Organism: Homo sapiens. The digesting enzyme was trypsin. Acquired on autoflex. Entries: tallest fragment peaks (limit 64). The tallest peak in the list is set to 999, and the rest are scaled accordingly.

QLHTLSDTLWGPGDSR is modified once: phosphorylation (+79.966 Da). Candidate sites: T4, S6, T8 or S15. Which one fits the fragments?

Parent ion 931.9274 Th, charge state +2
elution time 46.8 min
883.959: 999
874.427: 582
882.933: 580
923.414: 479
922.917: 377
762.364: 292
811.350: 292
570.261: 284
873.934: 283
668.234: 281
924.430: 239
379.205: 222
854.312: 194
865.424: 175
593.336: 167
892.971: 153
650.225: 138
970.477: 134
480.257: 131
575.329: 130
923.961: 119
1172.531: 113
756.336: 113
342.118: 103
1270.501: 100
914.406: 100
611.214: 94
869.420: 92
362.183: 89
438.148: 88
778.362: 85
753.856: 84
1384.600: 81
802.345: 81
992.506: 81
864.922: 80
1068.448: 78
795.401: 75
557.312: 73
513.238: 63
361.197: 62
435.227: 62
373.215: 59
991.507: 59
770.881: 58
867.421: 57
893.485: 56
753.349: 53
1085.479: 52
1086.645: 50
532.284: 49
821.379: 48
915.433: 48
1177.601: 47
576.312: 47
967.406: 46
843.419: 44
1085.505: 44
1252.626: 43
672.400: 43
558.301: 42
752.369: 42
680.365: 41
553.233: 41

Judged by y2 at 342.118, y6 at 668.234 and y7 at 854.312, the fit is to S15 and not to T8. Looking at y2 at 342.118, y6 at 668.234 and y7 at 854.312, the match is with S15, not with S6. The evidence from b5 at 593.336, y6 at 668.234 and y7 at 854.312 fits S15 and not T4. The modification resides on S15; written in full, QLHTLSDTLWGPGDS(ph)R.

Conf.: almost certain
Assigned peaks: {"342.118": "y2", "361.197": "b3-H2O", "362.183": "b3-NH3", "379.205": "b3", "480.257": "b4", "513.238": "y5-H3PO4", "570.261": "y6-H3PO4", "575.329": "b5-H2O", "576.312": "b5-NH3", "593.336": "b5", "611.214": "y5", "650.225": "y6-H2O", "668.234": "y6", "680.365": "b6", "752.369": "b14-H2O^2+", "756.336": "y7-H3PO4", "762.364": "y14-H3PO4^2+", "778.362": "b7-NH3", "795.401": "b7", "802.345": "y14-H2O^2+", "811.350": "y14^2+", "854.312": "y7", "869.420": "y8-H3PO4", "882.933": "prec-H3PO4^2+", "922.917": "prec-H2O^2+", "923.414": "prec-NH3^2+", "967.406": "y8", "970.477": "y9-H3PO4", "991.507": "b9-H2O", "992.506": "b9-NH3", "1068.448": "y9", "1085.505": "y10-H3PO4", "1172.531": "y11-H3PO4", "1177.601": "b10-H2O", "1252.626": "b11", "1270.501": "y11"}